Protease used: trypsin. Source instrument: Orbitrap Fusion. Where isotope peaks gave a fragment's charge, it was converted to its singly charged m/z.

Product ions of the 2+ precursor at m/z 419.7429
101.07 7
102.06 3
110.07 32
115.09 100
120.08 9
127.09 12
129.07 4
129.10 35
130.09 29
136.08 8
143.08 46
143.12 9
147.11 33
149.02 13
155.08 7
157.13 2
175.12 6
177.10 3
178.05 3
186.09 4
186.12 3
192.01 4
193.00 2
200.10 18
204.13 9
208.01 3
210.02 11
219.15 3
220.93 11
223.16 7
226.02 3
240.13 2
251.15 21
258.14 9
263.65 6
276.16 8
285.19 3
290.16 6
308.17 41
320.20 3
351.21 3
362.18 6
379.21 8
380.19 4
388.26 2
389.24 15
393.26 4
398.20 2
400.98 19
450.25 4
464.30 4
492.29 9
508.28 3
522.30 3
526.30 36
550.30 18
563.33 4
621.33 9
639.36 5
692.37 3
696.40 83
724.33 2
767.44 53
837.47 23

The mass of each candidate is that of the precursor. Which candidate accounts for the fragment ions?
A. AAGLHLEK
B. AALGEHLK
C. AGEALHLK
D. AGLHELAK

AAGLHLEK, candidate A.

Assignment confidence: 99%
Matched peaks: AG-CO internal (101.07), Imm-E (102.06), Imm-H (110.07), a2 (115.09), AG internal (129.07), y1-H2O (129.10), y1-NH3 (130.09), b2 (143.08), y1 (147.11), b3 (200.10), LH-CO internal (223.16), LH internal (251.15), y2-H2O (258.14), y4++ (263.65), y2 (276.16), GLH internal (308.17), y5++ (320.20), HLE-H2O internal (362.18), AGLH internal (379.21), HLE internal (380.19), y3 (389.24), b5 (450.25), y4 (526.30), b6 (563.33), b7 (692.37), y6 (696.40), y7 (767.44)